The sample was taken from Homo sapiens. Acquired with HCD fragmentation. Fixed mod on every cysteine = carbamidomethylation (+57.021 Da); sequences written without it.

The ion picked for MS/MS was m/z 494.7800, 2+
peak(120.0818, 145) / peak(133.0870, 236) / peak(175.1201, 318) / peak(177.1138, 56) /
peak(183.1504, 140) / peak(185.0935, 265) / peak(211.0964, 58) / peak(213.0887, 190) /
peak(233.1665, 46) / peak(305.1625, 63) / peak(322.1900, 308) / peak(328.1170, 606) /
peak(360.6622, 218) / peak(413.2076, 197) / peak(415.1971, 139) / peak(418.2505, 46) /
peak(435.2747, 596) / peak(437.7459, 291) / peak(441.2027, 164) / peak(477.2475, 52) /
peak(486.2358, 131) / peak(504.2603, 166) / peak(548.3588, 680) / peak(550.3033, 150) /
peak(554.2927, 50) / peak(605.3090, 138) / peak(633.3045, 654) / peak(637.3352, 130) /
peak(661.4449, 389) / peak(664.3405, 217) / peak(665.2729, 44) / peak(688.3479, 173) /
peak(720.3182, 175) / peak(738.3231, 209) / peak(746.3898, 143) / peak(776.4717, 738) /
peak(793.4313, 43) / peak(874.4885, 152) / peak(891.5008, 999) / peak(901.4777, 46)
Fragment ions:
* 175.1201 = y1
* 322.1900 = y2
* 435.2747 = y3
* 548.3588 = y4
* 661.4449 = y5
* 776.4717 = y6
* 891.5008 = y7
* 213.0887 = b2
* 328.1170 = b3
* 441.2027 = b4
* 305.1625 = y2-NH3
* 418.2505 = y3-NH3
* 185.0935 = a2
* 413.2076 = a4
* 120.0818 = immonium F
Interpretation: PDDILLFR, high
Mods: none | Formula: C46H73N11O13 | Calculated monoisotopic mass: 987.5389 Da | Precursor mass error: +6.6 ppm | From protein: Regulator of nonsense transcripts 3A (UPF3A, Q9H1J1) | Residues: 121-128 | Species: Homo sapiens | Order taken from the database: none